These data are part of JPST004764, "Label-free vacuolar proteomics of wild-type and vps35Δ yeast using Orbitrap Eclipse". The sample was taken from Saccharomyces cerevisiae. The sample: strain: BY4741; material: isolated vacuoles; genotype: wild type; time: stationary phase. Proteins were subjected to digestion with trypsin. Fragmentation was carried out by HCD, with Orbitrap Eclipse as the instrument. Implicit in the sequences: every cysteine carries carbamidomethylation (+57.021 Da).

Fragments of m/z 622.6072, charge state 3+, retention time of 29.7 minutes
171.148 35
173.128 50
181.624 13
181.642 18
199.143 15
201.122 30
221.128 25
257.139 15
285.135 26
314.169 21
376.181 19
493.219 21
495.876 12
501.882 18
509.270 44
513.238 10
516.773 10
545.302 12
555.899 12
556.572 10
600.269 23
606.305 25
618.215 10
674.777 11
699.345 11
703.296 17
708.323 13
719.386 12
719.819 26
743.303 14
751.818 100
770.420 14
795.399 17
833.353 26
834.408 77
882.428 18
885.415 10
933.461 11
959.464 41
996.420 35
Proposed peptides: {"SLYPGSM(ox)NDWVSHGGDK": "99%"}
Formula: C80H116N22O28S
Monoisotopic mass: 1864.8050 Da
Mass error: -2.8 ppm
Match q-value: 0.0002
Protein's organism: Saccharomyces cerevisiae
Measured neutral mass: 1864.800 Da
Fragment assignments: y14 2+ (751.82), a2 (173.13), b2 (201.12), y14-CH4SO 2+ (719.82), y15 2+ (833.35), y6 (600.27), y4 (376.18), y13 2+ (703.30), y14-NH3 2+ (743.30), y15 3+ (555.90), y12 2+ (674.78), y7 (699.35), y8 (885.42), internal PGSM(ox)ND (618.22), y5 (513.24)